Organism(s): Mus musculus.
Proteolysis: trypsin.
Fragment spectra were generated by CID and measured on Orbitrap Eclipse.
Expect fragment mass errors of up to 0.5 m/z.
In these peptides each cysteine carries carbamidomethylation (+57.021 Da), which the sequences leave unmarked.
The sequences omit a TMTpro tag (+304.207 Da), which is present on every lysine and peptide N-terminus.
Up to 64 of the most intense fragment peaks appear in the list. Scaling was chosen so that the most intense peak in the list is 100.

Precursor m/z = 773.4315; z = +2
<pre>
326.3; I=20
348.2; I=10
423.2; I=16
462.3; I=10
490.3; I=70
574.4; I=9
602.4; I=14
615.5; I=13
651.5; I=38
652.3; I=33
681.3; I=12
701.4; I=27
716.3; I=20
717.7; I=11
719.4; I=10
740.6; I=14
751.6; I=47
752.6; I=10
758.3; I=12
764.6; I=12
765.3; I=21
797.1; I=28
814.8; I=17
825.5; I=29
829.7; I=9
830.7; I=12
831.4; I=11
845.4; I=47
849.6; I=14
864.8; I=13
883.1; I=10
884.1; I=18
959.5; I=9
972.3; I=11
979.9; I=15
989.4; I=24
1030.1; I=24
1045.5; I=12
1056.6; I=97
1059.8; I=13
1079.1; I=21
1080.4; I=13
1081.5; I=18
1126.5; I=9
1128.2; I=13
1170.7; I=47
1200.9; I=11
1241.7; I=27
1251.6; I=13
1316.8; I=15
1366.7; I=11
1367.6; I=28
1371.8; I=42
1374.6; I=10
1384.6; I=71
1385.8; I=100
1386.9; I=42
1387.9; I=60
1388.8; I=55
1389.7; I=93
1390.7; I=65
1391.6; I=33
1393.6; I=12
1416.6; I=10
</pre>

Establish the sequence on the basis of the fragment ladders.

The neutral mass of the precursor (m/z 773.4315, 2+) is 1544.848 Da.

y series, read from the C-terminus, starting from water plus a proton (19.018):
y? 602.4: +583.4 = a gap, not read here
y? 701.4: +99.0 = V
y? 959.5: +258.1 = maybe E + E
y? 1056.6: +97.1 = P
y? 1170.7: +114.1 = N
Between the last y ion and the whole peptide (MH+): 375.2 = A with the terminal +304.21

Series: b; read from: N-terminus; start: a proton (1.007):
b2 490.3: +489.3 = a gap that could be A + N, or G + Q, after taking off the terminal +304.21
b4 716.3: +226.0 = a gap that could be E + P, or L/I + L/I
b5 845.4: +129.1 = E
b7 1045.5: +200.1 = a gap that could be A + E, or L/I + S, or T + V
b? 1371.8: +326.3 = maybe Y + Y
Spacing between the final b ion and MH+ minus water: 156.0 = R

Across the two ladders, b 716.3 to the complement of y 959.5: 128.9 = E
Across the two ladders, b 1045.5 to the complement of y 602.4: 101.0 = T

Putting the steps together: ANPEEVT(326.3 Da)R. This is not a full sequence.

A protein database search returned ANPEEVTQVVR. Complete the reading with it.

326.3 = QVV (calculated 326.195)
Total: 1544.848 Da calculated, 1544.848 Da from the precursor.

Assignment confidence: 99%
Fragment matches: {"a1": 348.2, "a2": 462.3, "b2": 490.3, "y5": 602.4, "y6": 701.4, "b4": 716.3, "p-H2O++": 764.6, "b5": 845.4, "y8": 959.5, "b7": 1045.5, "y9": 1056.6, "y10": 1170.7, "b10": 1371.8}